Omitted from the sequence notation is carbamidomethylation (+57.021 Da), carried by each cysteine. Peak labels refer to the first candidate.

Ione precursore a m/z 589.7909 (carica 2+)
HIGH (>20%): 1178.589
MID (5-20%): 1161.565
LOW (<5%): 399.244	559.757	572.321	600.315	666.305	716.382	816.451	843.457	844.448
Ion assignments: 600.315 b5 | 666.305 y5 | 844.448 b7
Peptide: RLENSPFCR
ID confidence: fairly high
Molecular formula: C49H79N17O15S | Monoisotopic mass: 1177.5662 Da | Precursor mass error: +0.9 ppm | Intensity explained: 4% | Bond coverage: 3 of 8 | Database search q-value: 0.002 | Neutral mass: 1177.567 Da | Residues the ladder does not order: R1-N4, P6-F7, C8-R9

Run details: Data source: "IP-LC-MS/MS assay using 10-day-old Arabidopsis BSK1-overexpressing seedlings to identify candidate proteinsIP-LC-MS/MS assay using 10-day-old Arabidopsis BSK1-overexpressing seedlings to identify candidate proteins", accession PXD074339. Species: Arabidopsis thaliana. The sample: material: seedlings; time: 10 days; extract: anti-GFP immunoprecipitation. The proteins had been digested by trypsin. Fragmentation: CID; instrument: timsTOF Pro.